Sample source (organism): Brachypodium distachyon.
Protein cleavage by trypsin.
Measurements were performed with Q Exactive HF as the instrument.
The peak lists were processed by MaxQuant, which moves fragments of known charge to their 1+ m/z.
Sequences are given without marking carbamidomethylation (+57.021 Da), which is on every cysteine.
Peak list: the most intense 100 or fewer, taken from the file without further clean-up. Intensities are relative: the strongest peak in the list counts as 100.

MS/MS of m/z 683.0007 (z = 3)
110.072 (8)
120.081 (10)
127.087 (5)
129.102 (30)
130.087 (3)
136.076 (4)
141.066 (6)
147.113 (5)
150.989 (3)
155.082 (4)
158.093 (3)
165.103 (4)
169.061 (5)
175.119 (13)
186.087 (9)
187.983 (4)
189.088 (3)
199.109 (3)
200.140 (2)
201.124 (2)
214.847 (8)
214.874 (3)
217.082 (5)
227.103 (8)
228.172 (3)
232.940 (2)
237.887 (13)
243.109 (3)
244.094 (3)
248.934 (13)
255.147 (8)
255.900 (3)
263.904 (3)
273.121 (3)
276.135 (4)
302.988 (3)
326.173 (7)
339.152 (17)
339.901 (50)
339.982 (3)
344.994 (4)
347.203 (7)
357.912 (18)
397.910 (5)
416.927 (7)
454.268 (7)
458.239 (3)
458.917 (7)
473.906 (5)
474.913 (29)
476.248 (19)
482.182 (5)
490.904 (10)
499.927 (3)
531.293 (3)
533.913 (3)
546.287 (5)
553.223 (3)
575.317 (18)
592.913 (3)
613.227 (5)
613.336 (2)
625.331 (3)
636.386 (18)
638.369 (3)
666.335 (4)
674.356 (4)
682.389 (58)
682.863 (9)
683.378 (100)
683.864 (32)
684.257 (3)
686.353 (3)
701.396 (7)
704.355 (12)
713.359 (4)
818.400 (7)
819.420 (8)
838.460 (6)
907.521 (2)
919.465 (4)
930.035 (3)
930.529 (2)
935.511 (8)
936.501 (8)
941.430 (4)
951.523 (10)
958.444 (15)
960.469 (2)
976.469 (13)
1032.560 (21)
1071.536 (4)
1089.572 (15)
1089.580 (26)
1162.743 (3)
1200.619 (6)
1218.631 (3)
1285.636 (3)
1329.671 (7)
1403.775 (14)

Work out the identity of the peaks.
175.12 = y1 +R | 347.20 = y3 +AT | 476.25 = y4 +E | 575.32 = y5 +V | 704.36 = y6 +E | 818.40 = y7 +N | 919.47 = y8 +T | 976.47 = y9 +G | 1089.57 = y10 +L | 713.36 = y14++ | 186.09 = b2 +AN | 273.12 = b3 +S | 958.44 = b10 | 1071.54 = b11 +L | 165.10 = y3-H2O++ | 458.24 = y4-H2O | 686.35 = y6-H2O | 169.06 = b2-NH3 | 941.43 = b10-NH3 | 158.09 = a2 | 110.07 = immonium H | 136.08 = immonium Y

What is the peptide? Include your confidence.
ANSYSVHGAALGTNEVEATR - confident, 99%

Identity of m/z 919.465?
m/z 919.465 corresponds to y8, i.e. the last 8 residues (TNEVEATR), charge 1+.

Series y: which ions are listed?
y1, y3, y4, y5, y6, y7, y8, y9, y10 and y14.